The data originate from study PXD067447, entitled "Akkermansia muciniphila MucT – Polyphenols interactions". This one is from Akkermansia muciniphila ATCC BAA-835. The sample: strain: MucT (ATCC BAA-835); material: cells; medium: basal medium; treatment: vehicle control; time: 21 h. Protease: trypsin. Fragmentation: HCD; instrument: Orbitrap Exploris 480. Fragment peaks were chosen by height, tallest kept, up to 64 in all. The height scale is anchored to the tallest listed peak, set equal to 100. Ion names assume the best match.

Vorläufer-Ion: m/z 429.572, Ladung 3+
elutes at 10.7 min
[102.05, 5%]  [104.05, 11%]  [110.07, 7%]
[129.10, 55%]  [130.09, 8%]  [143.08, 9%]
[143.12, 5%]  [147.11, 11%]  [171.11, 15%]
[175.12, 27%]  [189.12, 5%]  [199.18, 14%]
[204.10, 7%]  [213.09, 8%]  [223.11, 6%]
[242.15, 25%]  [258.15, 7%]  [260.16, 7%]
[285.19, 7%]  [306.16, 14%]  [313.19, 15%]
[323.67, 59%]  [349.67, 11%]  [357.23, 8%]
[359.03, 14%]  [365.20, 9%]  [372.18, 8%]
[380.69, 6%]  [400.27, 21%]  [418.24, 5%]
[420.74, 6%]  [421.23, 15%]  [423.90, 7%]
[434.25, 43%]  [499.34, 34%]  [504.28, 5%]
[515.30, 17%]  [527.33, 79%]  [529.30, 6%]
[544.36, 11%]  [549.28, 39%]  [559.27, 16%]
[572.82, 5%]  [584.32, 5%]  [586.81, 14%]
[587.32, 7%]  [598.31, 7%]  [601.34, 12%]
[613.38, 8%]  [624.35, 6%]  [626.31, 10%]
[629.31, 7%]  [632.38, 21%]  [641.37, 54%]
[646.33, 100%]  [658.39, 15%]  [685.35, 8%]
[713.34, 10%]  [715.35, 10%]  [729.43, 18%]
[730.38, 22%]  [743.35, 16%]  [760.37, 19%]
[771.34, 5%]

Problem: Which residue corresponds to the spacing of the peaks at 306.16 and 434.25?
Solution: Difference 128.09, in line with lysine (K) (residue mass 128.09).

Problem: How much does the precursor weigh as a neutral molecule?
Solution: That works out to 1285.694 Da: (m/z − 1.00728) × 3.

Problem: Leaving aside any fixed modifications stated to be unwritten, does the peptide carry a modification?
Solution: No, nothing to report.

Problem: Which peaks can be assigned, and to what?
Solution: 646.33 (y5), 527.33 (b5), 323.67 (y5++), 641.37 (b6), 434.25 (y3), 549.28 (y4), 499.34 (a5), 175.12 (y1), 760.37 (y6), 743.35 (y6-NH3), 171.11 (internal-AV), 306.16 (y2), 104.05 (immonium M), 213.09 (internal-PD), 613.38 (a6), 357.23 (b3), 372.18 (y6-NH3++), 423.90 (precursor-NH3+++), 629.31 (y5-NH3), 380.69 (y6++), 624.35 (b6-NH3), 143.12 (internal-AV-CO)

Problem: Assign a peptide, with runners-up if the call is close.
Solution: RLSAVNPDKMR
Reliability: confident

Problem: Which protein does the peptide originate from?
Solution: HEAT repeat domain-containing protein (Amuc_0420, B2UNE6), residues 323 to 333.

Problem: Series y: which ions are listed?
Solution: y1, y2, y3, y4, y5 and y6.